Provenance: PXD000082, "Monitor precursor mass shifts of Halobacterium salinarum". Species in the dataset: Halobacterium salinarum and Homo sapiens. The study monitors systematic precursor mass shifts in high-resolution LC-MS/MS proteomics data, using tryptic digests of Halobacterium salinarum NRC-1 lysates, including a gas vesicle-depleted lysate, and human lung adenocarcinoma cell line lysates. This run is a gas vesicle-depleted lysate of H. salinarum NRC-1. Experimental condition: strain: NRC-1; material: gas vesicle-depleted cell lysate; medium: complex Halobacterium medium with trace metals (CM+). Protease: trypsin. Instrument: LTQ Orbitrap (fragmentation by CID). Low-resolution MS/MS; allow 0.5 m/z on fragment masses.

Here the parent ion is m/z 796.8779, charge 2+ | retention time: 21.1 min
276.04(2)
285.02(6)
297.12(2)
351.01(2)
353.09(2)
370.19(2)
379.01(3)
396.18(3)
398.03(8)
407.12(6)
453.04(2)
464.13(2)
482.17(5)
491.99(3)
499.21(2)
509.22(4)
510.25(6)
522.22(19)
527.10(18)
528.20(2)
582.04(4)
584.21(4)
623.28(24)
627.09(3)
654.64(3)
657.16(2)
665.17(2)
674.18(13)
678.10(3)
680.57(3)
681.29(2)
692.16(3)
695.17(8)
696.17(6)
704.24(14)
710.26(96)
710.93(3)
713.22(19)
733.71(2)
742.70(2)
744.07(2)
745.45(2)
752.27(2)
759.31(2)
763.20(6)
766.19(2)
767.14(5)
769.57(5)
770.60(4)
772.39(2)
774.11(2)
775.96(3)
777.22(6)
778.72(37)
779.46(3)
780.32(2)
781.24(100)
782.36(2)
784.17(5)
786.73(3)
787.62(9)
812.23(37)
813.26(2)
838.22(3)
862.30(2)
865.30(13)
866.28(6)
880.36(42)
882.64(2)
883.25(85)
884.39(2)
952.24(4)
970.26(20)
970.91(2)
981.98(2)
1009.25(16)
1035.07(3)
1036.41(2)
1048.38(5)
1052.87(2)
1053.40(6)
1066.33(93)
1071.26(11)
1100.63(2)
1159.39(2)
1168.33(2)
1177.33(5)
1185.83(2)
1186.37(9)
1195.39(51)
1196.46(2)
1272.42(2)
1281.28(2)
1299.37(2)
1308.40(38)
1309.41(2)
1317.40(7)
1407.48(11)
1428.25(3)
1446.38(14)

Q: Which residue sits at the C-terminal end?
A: That is lysine (K).

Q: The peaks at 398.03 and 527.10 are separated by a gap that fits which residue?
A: Between the peaks lies a gap of 129.07, matching glutamate (E), for which the residue mass is 129.04.

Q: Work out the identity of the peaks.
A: 276.04 [y2 +EK], 407.12 [y3 +M], 522.22 [y4 +D], 623.28 [y5 +T], 710.26 [y6 +S], 781.24 [y7 +A], 880.36 [y8 +V], 1009.25 [y9 +E], 1066.33 [y10 +G], 1195.39 [y11 +E], 1308.40 [y12 +L], 654.64 [y12^2], 1407.48 [y13 +V], 704.24 [y13^2], 285.02 [b3 +GQV], 398.03 [b4 +L], 527.10 [b5 +E], 584.21 [b6 +G], 713.22 [b7 +E], 812.23 [b8 +V], 883.25 [b9 +A], 970.26 [b10 +S], 1071.26 [b11 +T], 1186.37 [b12 +D], 1317.40 [b13 +M], 1446.38 [b14 +E], 692.16 [y6-H2O], 763.20 [y7-H2O], 1048.38 [y10-H2O], 1177.33 [y11-H2O], 509.22 [b5-H2O], 695.17 [b7-H2O], 865.30 [b9-H2O], 952.24 [b10-H2O], 1053.40 [b11-H2O], 1168.33 [b12-H2O], 1299.37 [b13-H2O], 499.21 [a5], 787.62 [parent-H2O^2], 528.20 [b5 13C], 782.36 [y7 13C], 813.26 [b8 13C], 884.39 [b9 13C], 1196.46 [y11 13C], 1309.41 [y12 13C]

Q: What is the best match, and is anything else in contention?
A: GQVLEGEVASTDMEK, probability 0.99

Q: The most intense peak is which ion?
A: m/z: 781.24 | Ion: y7 | Description: the last 7 residues (ASTDMEK), charge 1+